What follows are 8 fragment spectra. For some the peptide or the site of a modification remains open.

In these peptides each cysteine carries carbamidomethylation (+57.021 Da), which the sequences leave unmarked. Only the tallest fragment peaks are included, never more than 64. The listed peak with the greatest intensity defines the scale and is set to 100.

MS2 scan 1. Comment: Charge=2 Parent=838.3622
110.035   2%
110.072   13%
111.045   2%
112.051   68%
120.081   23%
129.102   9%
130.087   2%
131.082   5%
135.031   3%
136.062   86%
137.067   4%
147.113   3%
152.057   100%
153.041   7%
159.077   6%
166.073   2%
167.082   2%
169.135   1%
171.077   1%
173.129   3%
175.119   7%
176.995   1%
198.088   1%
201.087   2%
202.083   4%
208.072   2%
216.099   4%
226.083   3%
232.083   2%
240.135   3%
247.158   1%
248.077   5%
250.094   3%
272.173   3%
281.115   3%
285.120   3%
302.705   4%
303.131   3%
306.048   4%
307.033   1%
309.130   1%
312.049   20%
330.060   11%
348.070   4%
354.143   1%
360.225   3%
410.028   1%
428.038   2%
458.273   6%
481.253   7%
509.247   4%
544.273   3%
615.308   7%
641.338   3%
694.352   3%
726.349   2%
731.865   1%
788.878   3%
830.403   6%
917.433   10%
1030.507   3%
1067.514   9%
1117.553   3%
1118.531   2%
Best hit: SASNTSLSSQAS[Phospho]DNVK, probability 0.85
Modifications: phosphorylation on S12
Elemental formula: C62H107N20O32P
Mass error: +0.0 ppm
Cleavages seen: 3 of 15
Taxon: Neurospora crassa
Neutral mass: 1674.710 Da
Peak labels: y9-H3PO4 at 917.433, y1-H2O at 129.102, y6-H3PO4 at 615.308, y8-H3PO4 at 830.403, b2 at 159.077, a2 at 131.082, y3 at 360.225, y1 at 147.113, y10-H3PO4 at 1030.507, y5-H3PO4 at 544.273, y11-H3PO4 at 1117.553, y1-NH3 at 130.087

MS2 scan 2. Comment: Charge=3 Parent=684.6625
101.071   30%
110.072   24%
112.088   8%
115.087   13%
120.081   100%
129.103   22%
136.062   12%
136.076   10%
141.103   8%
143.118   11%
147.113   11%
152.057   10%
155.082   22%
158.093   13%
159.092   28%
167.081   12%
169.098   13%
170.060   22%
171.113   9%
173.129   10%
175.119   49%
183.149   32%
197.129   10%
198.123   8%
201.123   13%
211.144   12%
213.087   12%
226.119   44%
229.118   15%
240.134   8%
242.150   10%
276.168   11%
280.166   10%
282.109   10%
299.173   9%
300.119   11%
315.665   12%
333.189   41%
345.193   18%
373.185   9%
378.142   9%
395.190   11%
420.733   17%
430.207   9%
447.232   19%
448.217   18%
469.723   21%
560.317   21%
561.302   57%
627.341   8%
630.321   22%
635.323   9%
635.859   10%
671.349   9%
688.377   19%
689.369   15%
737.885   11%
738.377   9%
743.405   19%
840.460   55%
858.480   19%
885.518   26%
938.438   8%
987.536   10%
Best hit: LDTPDSLPGAFPIS[Phospho]PTSTR, probability 0.90
Modifications: phosphorylation on S14
Elemental formula: C87H139N22O33P
Mass error: +2.2 ppm
Cleavages seen: 5 of 18
Taxon: Neurospora crassa
Neutral mass: 2050.966 Da
Peak labels: F immonium at 120.081, y5 at 561.302, y8-H3PO4 at 840.460, y1 at 175.119, internal PGA at 226.119, y6-H3PO4 at 630.321, y8^2 at 469.723, y7-H3PO4 at 743.405, y3-H2O at 345.193, y8-H3PO4^2 at 420.733, b2 at 229.118, a2 at 201.123, y1-NH3 at 158.093, y6-H3PO4^2 at 315.665, internal PDS at 300.119, y2 at 276.168, y9-H3PO4 at 987.536, internal PDS-H2O at 282.109, internal PIS[Phospho] at 378.142, R-NH3 immonium at 112.088, y8 at 938.438

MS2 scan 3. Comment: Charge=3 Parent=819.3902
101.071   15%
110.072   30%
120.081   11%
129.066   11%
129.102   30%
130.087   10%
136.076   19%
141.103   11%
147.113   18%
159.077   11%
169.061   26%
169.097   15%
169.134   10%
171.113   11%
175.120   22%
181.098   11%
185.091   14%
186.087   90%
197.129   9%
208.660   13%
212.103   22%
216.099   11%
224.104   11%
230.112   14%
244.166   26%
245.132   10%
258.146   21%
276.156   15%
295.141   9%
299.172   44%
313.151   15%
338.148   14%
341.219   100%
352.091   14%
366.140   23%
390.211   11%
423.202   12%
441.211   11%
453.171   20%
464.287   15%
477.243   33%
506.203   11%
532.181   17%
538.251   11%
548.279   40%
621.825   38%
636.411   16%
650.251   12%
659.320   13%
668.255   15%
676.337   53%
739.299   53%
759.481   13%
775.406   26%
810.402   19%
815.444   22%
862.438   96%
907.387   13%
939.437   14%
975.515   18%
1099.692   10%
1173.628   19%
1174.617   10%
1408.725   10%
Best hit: GQLMASAATTPSS[Phospho]PTISVQASTNR, probability 0.60; or GQLMASAATT[Phospho]PSSPTISVQASTNR, probability 0.15; or GQLMASAATTPS[Phospho]SPTISVQASTNR, probability 0.05; or GQLMAS[Phospho]AATTPSSPTISVQASTNR, probability 0.05
Taxon: Neurospora crassa
Neutral mass: 2455.149 Da
Peak labels, assuming the first: y8 at 862.438, b2 at 186.087, y6 at 676.337, b3 at 299.172, y5 at 548.279, y12-H3PO4^2 at 621.825, y4 at 477.243, y7 at 775.406, b2-NH3 at 169.061, internal ASA-H2O at 212.103, y1 at 175.120, y11 at 1173.628, y9 at 975.515, Q immonium at 101.071, internal PSS[Phospho] at 352.091, internal ASA at 230.112, b7 at 659.320, y3 at 390.211

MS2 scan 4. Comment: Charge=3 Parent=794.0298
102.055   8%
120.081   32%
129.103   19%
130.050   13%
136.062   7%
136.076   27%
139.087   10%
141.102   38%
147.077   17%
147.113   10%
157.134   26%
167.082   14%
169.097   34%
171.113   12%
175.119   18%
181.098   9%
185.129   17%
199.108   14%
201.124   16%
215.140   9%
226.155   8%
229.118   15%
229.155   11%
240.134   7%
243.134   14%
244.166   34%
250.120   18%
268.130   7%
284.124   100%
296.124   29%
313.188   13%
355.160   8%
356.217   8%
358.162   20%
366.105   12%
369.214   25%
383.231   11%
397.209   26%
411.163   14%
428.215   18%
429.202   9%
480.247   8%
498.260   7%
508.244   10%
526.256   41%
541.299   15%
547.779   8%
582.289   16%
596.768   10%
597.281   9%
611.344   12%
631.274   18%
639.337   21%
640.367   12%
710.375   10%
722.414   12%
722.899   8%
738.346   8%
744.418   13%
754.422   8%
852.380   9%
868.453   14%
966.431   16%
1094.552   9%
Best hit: IAPADIELPTS[Phospho]PENNVLDS[Phospho]PK, probability 0.90; or IAPADIELPT[Phospho]SPENNVLDS[Phospho]PK, probability 0.05
Modifications: phosphorylation on S11 and phosphorylation on S19
Elemental formula: C97H160N24O41P2
Mass error: +1.2 ppm
Cleavages seen: 9 of 20
Taxon: Neurospora crassa
Neutral mass: 2379.068 Da
Peak labels, assuming the first: internal PAD at 284.124, y2 at 244.166, a2 at 157.134, internal PADI at 397.209, internal PADIEL at 639.337, internal DIE at 358.162, y1-H2O at 129.103, y11-H3PO4^2 at 631.274, y4-H3PO4 at 428.215, b2 at 185.129, y8 at 966.431, y5-H3PO4 at 541.299, y3 at 411.163, y8-H3PO4 at 868.453, y3-H3PO4 at 313.188, internal PTS[Phospho] at 366.105, y6-H3PO4 at 640.367, y1 at 147.113, y10^2 at 596.768, b7 at 710.375, internal ADIE at 429.202, y10-H3PO4 at 1094.552, y7 at 852.380, y10-H3PO4^2 at 547.779, y6 at 738.346, internal APAD at 355.160, y2-H2O at 226.155, internal IEL at 356.217, E immonium at 102.055, internal APA at 240.134

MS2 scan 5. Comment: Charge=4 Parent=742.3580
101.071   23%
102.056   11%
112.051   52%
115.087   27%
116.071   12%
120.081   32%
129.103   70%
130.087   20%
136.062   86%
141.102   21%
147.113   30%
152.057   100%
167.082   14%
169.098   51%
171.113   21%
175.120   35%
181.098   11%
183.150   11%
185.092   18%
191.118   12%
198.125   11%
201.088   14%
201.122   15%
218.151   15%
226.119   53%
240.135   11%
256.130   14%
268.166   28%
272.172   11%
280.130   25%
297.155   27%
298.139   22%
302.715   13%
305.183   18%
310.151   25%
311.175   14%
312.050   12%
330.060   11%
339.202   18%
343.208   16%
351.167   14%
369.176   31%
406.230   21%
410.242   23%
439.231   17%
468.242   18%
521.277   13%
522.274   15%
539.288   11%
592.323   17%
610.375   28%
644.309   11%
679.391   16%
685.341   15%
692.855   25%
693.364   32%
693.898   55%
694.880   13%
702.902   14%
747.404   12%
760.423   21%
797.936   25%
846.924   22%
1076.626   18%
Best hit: [Acetyl]-ASPAVAAPQANGVTT[Phospho]LSRPQS[Phospho]PASVTSAK, probability 0.25; or [Acetyl]-ASPAVAAPQANGVTTLS[Phospho]RPQS[Phospho]PASVTSAK, probability 0.20; or [Acetyl]-ASPAVAAPQANGVT[Phospho]TLSRPQS[Phospho]PASVTSAK, probability 0.15; or [Acetyl]-ASPAVAAPQANGVTT[Phospho]LS[Phospho]RPQSPASVTSAK, probability 0.10
Neutral mass: 2965.403 Da
Peak labels, assuming the first: y1-H2O at 129.103, b4 at 369.176, y1 at 147.113, internal PAV at 268.166, internal APQ at 297.155, b3-H2O at 280.130, Q immonium at 101.071, internal PAVAA at 410.242, y16-H3PO4^2 at 846.924, b3 at 298.139, y4 at 406.230, y8 at 760.423, y1-NH3 at 130.087, y3 at 305.183, internal PAVA at 339.202, b5 at 468.242, y6 at 592.323, y2 at 218.151, y2-NH3 at 201.122, b4-H2O at 351.167, b2 at 201.088, internal SPA at 256.130, b6-H2O at 521.277, b6 at 539.288, internal AAP at 240.135

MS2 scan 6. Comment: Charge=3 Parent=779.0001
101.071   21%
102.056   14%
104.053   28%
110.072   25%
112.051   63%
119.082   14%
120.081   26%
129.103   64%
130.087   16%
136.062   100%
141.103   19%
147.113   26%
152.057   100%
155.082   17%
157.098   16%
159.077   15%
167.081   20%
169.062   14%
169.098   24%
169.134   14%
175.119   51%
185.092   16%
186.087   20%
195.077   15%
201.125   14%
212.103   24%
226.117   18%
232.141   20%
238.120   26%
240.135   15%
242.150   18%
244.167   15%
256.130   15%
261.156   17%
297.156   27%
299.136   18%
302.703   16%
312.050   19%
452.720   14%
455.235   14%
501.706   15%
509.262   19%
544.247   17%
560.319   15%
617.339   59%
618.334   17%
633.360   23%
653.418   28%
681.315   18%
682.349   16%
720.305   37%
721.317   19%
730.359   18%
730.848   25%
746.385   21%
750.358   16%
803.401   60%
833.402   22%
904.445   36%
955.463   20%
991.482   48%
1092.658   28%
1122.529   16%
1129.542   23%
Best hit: T[Phospho]QSRPES[Phospho]PGLMSTGEGSGIAGR, probability 0.75; or TQS[Phospho]RPES[Phospho]PGLMSTGEGSGIAGR, probability 0.25
Taxon: Neurospora crassa
Neutral mass: 2333.978 Da
Peak labels, assuming the first: y9 at 803.401, y7 at 617.339, y1 at 175.119, y11 at 991.482, y10 at 904.445, M immonium at 104.053, b2-H3PO4 at 212.103, y8 at 746.385, Q immonium at 101.071, y2 at 232.141, b3-H3PO4 at 299.136, internal GIA at 242.150, y12 at 1122.529, y6 at 560.319, b9-H3PO4^2 at 501.706, E immonium at 102.056, b4-H3PO4 at 455.235, y10^2 at 452.720

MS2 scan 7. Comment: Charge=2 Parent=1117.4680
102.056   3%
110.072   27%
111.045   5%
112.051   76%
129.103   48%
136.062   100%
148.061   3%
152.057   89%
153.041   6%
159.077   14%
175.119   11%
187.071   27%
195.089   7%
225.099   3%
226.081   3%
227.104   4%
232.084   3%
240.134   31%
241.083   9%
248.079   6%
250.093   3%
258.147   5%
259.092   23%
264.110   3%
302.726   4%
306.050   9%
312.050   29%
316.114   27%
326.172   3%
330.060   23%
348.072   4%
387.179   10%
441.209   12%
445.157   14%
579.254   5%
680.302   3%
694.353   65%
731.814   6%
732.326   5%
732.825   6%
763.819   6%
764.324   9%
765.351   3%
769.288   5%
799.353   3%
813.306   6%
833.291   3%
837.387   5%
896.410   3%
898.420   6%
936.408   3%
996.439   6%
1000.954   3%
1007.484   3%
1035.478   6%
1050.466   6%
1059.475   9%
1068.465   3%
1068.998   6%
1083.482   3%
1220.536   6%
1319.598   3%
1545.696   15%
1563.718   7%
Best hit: DAEEKPEVHS[Phospho]GSATTSSHGEV, probability 0.30; or DAEEKPEVHSGS[Phospho]ATTSSHGEV, probability 0.15; or DAEEKPEVHSGSATTSS[Phospho]HGEV, probability 0.15; or DAEEKPEVHSGSATTS[Phospho]SHGEV, probability 0.10
Neutral mass: 2232.921 Da
Peak labels, assuming the first: H immonium at 110.072, b3 at 316.114, b2 at 187.071, b4 at 445.157, a2 at 159.077, y4 at 441.209, y16-H3PO4 at 1563.718, b9 at 1035.478, b8 at 898.420, b13-H3PO4 at 1319.598, b7 at 799.353, E immonium at 102.056, a9 at 1007.484, prec-H3PO4^2 at 1068.465

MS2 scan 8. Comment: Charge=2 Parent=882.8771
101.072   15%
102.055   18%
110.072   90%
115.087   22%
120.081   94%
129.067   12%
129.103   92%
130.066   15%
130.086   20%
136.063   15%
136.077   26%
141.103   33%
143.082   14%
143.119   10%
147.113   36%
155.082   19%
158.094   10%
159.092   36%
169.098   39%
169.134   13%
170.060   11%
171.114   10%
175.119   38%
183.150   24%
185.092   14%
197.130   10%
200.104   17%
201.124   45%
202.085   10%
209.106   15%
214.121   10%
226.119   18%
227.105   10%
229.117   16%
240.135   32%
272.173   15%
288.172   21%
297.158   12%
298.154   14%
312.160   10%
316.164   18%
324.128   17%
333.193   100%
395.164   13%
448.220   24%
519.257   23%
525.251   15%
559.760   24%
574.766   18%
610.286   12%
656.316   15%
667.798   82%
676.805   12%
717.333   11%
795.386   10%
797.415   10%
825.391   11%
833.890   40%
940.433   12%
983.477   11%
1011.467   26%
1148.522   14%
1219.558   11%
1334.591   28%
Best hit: S[Phospho]ESHDRVFAHADWK, probability 0.45; or SES[Phospho]HDRVFAHADWK, probability 0.45
Neutral mass: 1763.740 Da
Peak labels, assuming the first: y2 at 333.193, F immonium at 120.081, y1-H2O at 129.103, H immonium at 110.072, b12-H3PO4^2 at 667.798, prec-H3PO4^2 at 833.890, W immonium at 159.092, y1 at 147.113, b12-H3PO4 at 1334.591, b9-H3PO4 at 1011.467, y3 at 448.220, y4 at 519.257, y1-NH3 at 130.086, y2-NH3 at 316.164, b10-H3PO4^2 at 574.766, E immonium at 102.055, internal HAD at 324.128, y5 at 656.316, b10-H3PO4 at 1148.522, b11-H3PO4^2 at 610.286, b8-H3PO4 at 940.433, b11-H3PO4 at 1219.558

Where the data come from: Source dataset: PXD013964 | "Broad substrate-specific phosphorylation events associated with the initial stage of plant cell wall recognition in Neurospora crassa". Species of origin: Neurospora crassa. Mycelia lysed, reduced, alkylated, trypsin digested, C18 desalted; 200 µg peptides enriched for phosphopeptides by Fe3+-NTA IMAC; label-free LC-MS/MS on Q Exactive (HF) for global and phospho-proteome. Proteins were subjected to digestion with trypsin.